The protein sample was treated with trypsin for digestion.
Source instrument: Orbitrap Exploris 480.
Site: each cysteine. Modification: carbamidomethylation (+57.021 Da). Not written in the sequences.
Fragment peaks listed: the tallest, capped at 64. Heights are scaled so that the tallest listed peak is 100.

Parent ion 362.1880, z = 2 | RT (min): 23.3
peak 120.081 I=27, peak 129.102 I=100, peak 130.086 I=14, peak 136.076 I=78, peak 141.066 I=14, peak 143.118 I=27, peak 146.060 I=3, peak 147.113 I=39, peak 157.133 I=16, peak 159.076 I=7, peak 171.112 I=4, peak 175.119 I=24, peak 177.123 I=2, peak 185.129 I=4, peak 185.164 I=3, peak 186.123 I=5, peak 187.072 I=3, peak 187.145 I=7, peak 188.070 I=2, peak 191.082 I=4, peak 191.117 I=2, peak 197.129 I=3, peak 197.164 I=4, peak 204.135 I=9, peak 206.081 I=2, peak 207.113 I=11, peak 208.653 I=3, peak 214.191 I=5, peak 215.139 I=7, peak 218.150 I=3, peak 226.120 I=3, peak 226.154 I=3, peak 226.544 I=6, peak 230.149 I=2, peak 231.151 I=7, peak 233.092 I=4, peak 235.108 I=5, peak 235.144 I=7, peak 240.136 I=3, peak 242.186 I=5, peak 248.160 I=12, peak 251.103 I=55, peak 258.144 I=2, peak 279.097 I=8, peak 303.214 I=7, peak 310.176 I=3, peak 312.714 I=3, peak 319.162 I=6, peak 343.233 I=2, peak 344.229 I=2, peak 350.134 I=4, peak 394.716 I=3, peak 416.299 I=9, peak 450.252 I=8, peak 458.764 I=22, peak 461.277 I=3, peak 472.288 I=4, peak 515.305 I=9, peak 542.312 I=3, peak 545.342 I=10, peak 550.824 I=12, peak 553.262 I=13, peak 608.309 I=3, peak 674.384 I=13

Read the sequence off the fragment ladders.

Neutral precursor mass: 722.361 Da, from m/z 362.1880 at charge 2+.

y ladder, starting at 19.018 for water plus a proton, read from the C-terminus:
y1 147.113: +128.095 = K
y2 204.135: +57.022 = G
y3 319.162: +115.027 = D
y5 553.262: +234.100 = maybe A + Y, or F + S, or H + P; order not shown
Intact peptide (MH+) less the final y ion: 170.11 = maybe A + V, or G + L/I; order not shown

b ions in order from the N-terminus, measured from a proton (1.007):
b2 171.112: +170.105 = maybe A + V, or G + L/I; order not shown
b3 258.144: +87.032 = S

Between the cleavages of b 258.144 and y 319.162, by the precursor mass: 147.07 = F

The steps fix (170.105 Da)SFDGK, where a mass stands for residues that they leave open.

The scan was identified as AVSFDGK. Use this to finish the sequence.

The gap of 170.105 is AV, calculated 170.106.
Peptide mass: 722.360 Da (calculated).

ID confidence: 0.98
Fragment ions: 147.113 is y1, 204.135 is y2, 319.162 is y3, 553.262 is y5, 171.112 is b2, 258.144 is b3, 129.102 is y1-H2O, 130.086 is y1-NH3, 186.123 is y2-H2O, 240.136 is b3-H2O, 143.118 is a2, 230.149 is a3, 350.134 is SFD internal, 120.081 is Imm-F